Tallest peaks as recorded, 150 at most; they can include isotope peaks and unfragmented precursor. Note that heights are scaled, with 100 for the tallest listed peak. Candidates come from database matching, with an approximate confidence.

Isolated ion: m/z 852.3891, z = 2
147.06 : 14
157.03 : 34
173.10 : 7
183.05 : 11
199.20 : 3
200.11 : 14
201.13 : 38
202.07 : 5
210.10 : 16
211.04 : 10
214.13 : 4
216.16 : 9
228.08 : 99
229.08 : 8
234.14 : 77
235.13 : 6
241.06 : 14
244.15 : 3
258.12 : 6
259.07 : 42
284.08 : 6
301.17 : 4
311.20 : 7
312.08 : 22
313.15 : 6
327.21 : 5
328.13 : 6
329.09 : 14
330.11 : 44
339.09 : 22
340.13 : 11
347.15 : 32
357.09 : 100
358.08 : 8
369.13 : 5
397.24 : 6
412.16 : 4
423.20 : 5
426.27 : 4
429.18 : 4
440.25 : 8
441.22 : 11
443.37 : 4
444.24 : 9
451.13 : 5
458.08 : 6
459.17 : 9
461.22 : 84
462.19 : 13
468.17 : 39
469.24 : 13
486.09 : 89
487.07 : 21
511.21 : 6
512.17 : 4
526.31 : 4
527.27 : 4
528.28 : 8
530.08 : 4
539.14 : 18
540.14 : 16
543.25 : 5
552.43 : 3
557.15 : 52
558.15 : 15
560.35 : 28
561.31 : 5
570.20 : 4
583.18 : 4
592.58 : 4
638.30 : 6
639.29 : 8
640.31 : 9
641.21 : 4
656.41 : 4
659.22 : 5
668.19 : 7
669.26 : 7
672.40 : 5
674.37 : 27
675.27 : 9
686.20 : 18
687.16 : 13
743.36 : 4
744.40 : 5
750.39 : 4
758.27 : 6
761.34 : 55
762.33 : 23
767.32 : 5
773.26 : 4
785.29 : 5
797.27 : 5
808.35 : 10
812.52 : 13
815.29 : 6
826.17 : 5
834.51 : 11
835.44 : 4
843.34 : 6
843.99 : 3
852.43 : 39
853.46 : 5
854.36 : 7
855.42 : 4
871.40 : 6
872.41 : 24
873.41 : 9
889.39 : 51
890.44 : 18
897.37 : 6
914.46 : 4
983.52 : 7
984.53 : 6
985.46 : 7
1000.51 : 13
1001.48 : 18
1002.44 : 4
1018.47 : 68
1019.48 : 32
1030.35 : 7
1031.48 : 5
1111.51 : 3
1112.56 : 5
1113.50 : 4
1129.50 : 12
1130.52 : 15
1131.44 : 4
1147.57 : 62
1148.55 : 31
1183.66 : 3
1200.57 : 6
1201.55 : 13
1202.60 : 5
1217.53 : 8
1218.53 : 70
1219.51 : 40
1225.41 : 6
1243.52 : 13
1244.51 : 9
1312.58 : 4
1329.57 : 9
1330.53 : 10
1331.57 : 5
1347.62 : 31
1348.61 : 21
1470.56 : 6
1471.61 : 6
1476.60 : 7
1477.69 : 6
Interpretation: (+27.99)-QAEEAEEQSNVNLSK 80% or none of these 20%
Labelled peaks: 357.09 b3, 228.08 b2, 486.09 b4, 461.22 y4, 234.14 y2, 1218.53 y11, 1018.47 y9, 1147.57 y10, 761.34 y7, 557.15 b5, 889.39 y8, 1219.51 y11 M+1, 468.17 b4-H2O, 157.03 b1, 1019.48 y9 M+1, 347.15 y3, 1148.55 y10 M+1, 1347.62 y12, 560.35 y5, 674.37 y6, 872.41 y8-NH3, 762.33 y7 M+1, 339.09 b3-H2O, 1348.61 y12 M+1, 487.07 b4 M+1, 686.20 b6, 539.14 b5-H2O, 1001.48 y9-NH3, 890.44 y8 M+1, 210.10 b2-H2O, 1130.52 y10-NH3, 558.15 b5 M+1, 200.11 a2, 147.06 y1, 329.09 a3, 1000.51 y9-H2O, 1243.52 b11, 1201.55 y11-NH3, 462.19 y4 M+1, 469.24 b4-H2O M+1, 1129.50 y10-H2O, 1330.53 y12-NH3, 444.24 y4-NH3, 1244.51 b11 M+1, 675.27 y6 M+1, 216.16 y2-H2O, 1329.57 y12-H2O, 873.41 y8-NH3 M+1, 358.08 b3 M+1, 668.19 b6-H2O, 1476.60 y13, 1030.35 b9, 1477.69 y13 M+1, 871.40 y8-H2O, 1200.57 y11-H2O, 1225.41 b11-H2O, 1471.61 b13 M+1, 815.29 b7, 458.08 a4, 1470.56 b13, 543.25 y5-NH3, 1331.57 y12-NH3 M+1, 561.31 y5 M+1, 744.40 y7-NH3, 1202.60 y11-NH3 M+1, 1031.48 b9 M+1, 797.27 b7-H2O, 656.41 y6-H2O, 1131.44 y10-NH3 M+1, 743.36 y7-H2O

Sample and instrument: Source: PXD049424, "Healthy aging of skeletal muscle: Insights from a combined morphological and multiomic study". Sample source (organism): Homo sapiens. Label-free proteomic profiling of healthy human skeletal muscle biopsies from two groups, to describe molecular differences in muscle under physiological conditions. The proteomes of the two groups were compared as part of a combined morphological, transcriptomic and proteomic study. The sample: material: skeletal muscle biopsy; clinical group: healthy (no neuromuscular disorder); extract: whole tissue protein lysate, tryptic digest. The proteins underwent trypsin digestion. Instrument: Orbitrap Fusion Lumos, HCD. Fragment m/z values are accurate only to about 0.5.